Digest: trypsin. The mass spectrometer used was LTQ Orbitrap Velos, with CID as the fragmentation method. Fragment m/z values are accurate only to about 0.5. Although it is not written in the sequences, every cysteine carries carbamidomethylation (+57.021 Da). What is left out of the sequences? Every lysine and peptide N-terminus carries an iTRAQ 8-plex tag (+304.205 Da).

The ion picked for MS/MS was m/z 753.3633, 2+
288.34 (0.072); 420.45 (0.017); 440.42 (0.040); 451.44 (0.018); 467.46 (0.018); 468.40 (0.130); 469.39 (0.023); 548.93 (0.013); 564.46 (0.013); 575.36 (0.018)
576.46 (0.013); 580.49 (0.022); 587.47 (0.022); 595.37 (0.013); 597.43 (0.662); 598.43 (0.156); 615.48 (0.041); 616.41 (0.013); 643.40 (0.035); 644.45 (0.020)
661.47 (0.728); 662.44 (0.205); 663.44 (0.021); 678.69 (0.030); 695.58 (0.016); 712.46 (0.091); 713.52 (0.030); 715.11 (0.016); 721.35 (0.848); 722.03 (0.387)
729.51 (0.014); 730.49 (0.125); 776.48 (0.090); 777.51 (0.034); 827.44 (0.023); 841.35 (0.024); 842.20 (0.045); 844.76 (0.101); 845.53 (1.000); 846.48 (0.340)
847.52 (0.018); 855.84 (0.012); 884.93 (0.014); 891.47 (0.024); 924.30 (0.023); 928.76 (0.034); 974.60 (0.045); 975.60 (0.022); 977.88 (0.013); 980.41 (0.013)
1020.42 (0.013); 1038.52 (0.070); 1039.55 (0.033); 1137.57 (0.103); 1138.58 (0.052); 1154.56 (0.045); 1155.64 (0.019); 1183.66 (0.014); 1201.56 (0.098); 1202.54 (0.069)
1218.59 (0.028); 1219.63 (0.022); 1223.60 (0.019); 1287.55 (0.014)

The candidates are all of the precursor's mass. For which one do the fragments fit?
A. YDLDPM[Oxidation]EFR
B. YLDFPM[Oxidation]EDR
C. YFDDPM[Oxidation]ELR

The answer is YFDDPM[Oxidation]ELR, option C. Matched ions (b and y): 5 for A, 3 for B and 11 for C.

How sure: 99%
Peak annotations: 288.34 y2; 440.42 a1; 468.40 b1; 469.39 b1 M+1; 587.47 a2; 597.43 b2-H2O; 598.43 b2-H2O M+1; 615.48 b2; 616.41 b2 M+1; 643.40 y5-H2O; 661.47 y5; 662.44 y5 M+1; 712.46 b3-H2O; 713.52 b3-H2O M+1; 730.49 b3; 776.48 y6; 777.51 y6 M+1; 827.44 b4-H2O; 845.53 b4; 846.48 b4 M+1; 891.47 y7; 1038.52 y8; 1039.55 y8 M+1; 1218.59 b7; 1219.63 b7 M+1